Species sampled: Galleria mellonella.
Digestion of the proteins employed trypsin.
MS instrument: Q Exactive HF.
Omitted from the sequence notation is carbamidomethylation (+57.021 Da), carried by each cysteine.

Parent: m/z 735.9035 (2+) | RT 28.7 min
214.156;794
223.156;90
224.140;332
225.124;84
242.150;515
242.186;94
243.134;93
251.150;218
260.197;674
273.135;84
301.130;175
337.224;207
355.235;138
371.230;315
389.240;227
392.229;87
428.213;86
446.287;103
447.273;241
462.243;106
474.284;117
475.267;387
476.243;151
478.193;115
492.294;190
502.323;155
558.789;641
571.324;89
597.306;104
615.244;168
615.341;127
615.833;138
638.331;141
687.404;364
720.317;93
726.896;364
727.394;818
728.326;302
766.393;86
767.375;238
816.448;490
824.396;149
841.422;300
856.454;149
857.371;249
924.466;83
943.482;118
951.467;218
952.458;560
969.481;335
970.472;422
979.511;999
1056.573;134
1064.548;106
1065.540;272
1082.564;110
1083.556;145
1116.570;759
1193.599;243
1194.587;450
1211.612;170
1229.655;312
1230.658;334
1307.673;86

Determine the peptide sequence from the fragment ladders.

Precursor at m/z 735.9035 and 2+, hence neutral mass 1469.792 Da.

In the y series, reading runs from the C-terminus and begins at water plus a proton (19.018):
y2 260.197: +241.179 = a gap (could be K + L/I, in either order)
y3 389.240: +129.043 = E
y4 502.323: +113.083 = L/I
y6 687.404: +185.081 = a gap (could be A + N, or G + Q, in either order)
y7 816.448: +129.044 = E
y8 979.511: +163.063 = Y
y9 1116.570: +137.059 = H
y10 1229.655: +113.085 = L/I
Last y -> MH+ (whole peptide): 241.14 = a gap (could be L/I + Q, in either order)

b series, N-terminal residue first, counted from a proton (1.007):
b2 242.150: +241.143 = a gap (could be L/I + Q, in either order)
b3 355.235: +113.085 = L/I
b4 492.294: +137.059 = H
b? 841.422: +349.128 = a gap (could be W + Y, in either order)
b? 969.481: +128.059 = Q
b? 1082.564: +113.083 = L/I
b? 1211.612: +129.048 = E
MH+ minus water minus the last b ion: 241.18 = a gap (could be K + L/I, in either order)

b 841.422 plus y 687.404 differs from the neutral mass plus two protons by 57.02 = G

That gives [241.143 Da]LHYEGQLE[241.179 Da]; these steps do not settle the rest. Mass does not tell L from I, so L stands for either.

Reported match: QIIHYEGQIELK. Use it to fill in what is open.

241.143 Da is QI, whose residues add up to 241.143.
241.179 Da is LK, whose residues add up to 241.179.
Calculated mass 1469.788 Da; observed 1469.792 Da.

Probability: 99%
Identified fragments: 979.511: y(8) | 727.394: p-NH3^2+ | 214.156: a(2) | 1116.570: y(9) | 260.197: y(2) | 558.789: y(9)^2+ | 952.458: b(8)-NH3 | 242.150: b(2) | 816.448: y(7) | 1194.587: b(10)-NH3 | 475.267: b(4)-NH3 | 726.896: p-H2O^2+ | 687.404: y(6) | 969.481: b(8) | 1230.658: y(10) M+1 | 224.140: b(2)-H2O | 371.230: y(3)-H2O | 1229.655: y(10) | 841.422: b(7) | 1065.540: b(9)-NH3 | 1193.599: b(10)-H2O | 767.375: b(6)-NH3 | 389.240: y(3) | 251.150: int. IH | 951.467: b(8)-H2O | 337.224: b(3)-H2O | 492.294: b(4) | 301.130: int. HY | 1211.612: b(10) | 502.323: y(4) | 476.243: b(8)-H2O^2+ | 824.396: b(7)-NH3 | 638.331: b(5)-NH3 | 355.235: b(3) | 474.284: b(4)-H2O | 478.193: int. YEGQ | 1082.564: b(9) | 1064.548: b(9)-H2O | 597.306: b(10)-H2O^2+ | 242.186: y(2)-H2O | 243.134: int. IE | 223.156: int. IH-CO | 428.213: int. EGQI | 1307.673: b(11)-NH3 | 766.393: b(6)-H2O | 225.124: b(2)-NH3 | 273.135: int. HY-CO